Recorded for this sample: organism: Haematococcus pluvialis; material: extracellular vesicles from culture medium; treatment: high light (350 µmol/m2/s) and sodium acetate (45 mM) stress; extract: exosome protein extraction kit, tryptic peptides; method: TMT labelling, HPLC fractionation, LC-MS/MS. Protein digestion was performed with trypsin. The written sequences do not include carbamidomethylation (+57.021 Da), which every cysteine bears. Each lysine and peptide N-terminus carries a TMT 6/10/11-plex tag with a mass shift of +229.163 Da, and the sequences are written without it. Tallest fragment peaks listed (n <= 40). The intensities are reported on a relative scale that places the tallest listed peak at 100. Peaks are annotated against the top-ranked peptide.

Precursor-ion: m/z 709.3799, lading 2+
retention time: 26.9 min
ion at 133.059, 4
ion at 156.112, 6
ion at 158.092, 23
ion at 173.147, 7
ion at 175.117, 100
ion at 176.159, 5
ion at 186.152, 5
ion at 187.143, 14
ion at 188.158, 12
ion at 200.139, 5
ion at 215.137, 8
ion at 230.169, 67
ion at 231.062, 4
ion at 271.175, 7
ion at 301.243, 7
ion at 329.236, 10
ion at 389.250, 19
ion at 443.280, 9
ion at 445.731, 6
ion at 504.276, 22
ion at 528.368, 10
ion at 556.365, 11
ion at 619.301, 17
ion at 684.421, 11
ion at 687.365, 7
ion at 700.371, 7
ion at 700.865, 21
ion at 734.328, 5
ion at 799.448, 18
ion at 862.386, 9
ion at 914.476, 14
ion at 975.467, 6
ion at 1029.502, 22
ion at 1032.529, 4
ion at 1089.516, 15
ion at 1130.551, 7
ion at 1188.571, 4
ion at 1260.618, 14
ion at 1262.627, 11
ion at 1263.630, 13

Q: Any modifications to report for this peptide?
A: Nope.

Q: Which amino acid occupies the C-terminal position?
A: R = arginine.

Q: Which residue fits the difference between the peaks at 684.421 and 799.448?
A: gap=115.027; residue=aspartate (D); residue mass=115.027

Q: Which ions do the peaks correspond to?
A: 175.12 y1 +R | 389.25 y3 +TL | 504.28 y4 +D | 619.30 y5 +D | 734.33 y6 +D | 862.39 y7 +Q | 975.47 y8 +L | 1089.52 y9 +N | 329.24 b1 +V | 443.28 b2 +N | 556.37 b3 +L | 684.42 b4 +Q | 799.45 b5 +D | 914.48 b6 +D | 1029.50 b7 +D | 1130.55 b8 +T | 158.09 y1-NH3 | 271.18 y2-NH3 | 301.24 a1 | 528.37 a3 | 700.37 p-H2O++ | 700.87 p-NH3++ | 187.14 int TL-CO | 215.14 int TL | 231.06 int DD | 230.17 intact tag

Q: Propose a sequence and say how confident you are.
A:
  VNLQDDDTLR: very strong

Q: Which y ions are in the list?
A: y1, y3, y4, y5, y6, y7, y8 and y9.

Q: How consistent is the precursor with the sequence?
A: From the calculated m/z, 709.3779, an error of +2.9 ppm follows.